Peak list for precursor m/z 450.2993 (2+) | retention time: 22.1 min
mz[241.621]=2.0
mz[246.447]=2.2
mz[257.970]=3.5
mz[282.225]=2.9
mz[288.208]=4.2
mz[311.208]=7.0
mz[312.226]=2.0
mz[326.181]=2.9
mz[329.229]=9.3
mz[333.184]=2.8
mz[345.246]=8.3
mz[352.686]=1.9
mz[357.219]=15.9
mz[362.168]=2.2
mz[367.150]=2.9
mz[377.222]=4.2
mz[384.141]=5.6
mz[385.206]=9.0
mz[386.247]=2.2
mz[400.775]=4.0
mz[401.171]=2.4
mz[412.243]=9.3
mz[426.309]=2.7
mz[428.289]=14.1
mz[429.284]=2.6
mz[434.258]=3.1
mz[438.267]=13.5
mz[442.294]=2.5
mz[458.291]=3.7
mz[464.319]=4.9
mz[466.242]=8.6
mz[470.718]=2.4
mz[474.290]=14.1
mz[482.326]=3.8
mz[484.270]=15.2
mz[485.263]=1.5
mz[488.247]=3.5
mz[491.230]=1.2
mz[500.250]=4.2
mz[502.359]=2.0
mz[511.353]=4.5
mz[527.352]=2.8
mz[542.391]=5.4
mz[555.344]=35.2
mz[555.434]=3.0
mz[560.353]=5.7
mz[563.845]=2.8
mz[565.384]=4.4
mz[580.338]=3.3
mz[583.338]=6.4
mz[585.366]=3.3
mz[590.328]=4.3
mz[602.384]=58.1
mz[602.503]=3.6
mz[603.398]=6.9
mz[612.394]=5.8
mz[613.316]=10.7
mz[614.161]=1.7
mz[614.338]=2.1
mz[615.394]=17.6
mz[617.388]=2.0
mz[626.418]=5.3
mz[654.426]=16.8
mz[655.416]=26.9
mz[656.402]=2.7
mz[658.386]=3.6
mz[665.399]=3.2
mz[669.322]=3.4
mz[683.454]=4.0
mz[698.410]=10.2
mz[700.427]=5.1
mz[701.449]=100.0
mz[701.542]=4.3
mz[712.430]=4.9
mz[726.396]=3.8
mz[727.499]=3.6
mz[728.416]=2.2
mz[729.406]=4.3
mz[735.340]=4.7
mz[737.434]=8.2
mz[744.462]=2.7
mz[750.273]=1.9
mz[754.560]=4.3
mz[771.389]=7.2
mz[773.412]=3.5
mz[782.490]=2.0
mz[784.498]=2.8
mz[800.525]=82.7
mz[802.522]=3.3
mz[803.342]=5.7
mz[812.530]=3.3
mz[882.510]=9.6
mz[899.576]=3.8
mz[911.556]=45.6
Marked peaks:
  345.246 y3
  426.309 b4
  474.290 y4
  527.352 a5
  555.344 b5
  585.366 y5-NH3
  602.384 y5
  626.418 a6
  654.426 b6
  683.454 y6-H2O
  701.449 y6
  800.525 y7
Top candidate: VVVKEVVK [99%]
Mods: none; Elemental formula: C42H78N10O11; Theoretical neutral mass: 898.5852 Da; Error: -1.2 ppm; Matched intensity: 42%; Cleavages seen: 6 of 7; Protein: Envoplakin (EVPL, Q92817); Protein positions: 1074-1081; Measured neutral mass: 898.584 Da

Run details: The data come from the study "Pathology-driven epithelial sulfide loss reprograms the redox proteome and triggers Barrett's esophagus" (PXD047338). The biological material was derived from Homo sapiens. Conditions of this sample: material: esophageal biopsy. Protein cleavage by trypsin. The spectra were recorded on timsTOF Pro 2.